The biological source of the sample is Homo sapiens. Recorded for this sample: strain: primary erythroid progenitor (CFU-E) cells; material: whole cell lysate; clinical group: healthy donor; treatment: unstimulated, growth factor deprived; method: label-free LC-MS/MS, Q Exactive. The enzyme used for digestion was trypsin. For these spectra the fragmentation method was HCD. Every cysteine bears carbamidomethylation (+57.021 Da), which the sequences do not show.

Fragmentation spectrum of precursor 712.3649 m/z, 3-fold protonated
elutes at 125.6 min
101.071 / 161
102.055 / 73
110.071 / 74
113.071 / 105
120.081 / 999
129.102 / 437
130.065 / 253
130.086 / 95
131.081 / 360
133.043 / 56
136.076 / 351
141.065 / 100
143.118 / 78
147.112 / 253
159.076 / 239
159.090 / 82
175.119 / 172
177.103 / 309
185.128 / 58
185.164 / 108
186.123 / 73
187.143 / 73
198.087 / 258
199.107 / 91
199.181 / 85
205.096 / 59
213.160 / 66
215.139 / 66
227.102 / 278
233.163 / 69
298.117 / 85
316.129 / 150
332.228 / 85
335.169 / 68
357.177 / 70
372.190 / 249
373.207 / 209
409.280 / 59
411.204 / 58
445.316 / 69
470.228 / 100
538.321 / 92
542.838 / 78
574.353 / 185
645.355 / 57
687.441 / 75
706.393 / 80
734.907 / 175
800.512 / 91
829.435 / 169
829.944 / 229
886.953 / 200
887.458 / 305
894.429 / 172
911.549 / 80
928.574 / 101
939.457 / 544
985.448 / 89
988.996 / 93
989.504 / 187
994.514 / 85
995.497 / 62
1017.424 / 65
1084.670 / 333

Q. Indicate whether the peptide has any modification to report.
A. No modification to report.

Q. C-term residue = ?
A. K, that is, lysine.

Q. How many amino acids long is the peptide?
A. Residue count: 20.

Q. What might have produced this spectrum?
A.
* GTGFDGDQCLGVQLLELGKK (prob. 0.99)

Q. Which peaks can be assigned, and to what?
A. 147.112 is y1; 332.228 is y3; 445.316 is y4; 574.353 is y5; 687.441 is y6; 800.512 is y7; 928.574 is y8; 1084.670 is y10; 542.838 is y10^2+; 829.435 is y15^2+; 886.953 is y16^2+; 988.996 is y18^2+; 159.076 is b2; 129.102 is y1-H2O; 130.086 is y1-NH3; 911.549 is y8-NH3; 734.907 is y13-NH3^2+; 141.065 is b2-H2O; 198.087 is b3-H2O; 131.081 is a2; 101.071 is imm(Q); 102.055 is imm(E); 120.081 is imm(F); 133.043 is imm(C(cam)); 829.944 is y15^2+ isotope; 887.458 is y16^2+ isotope; 989.504 is y18^2+ isotope

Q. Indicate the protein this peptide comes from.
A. WD repeat and HMG-box DNA-binding protein 1 (WDHD1, O75717), residues 590 to 609.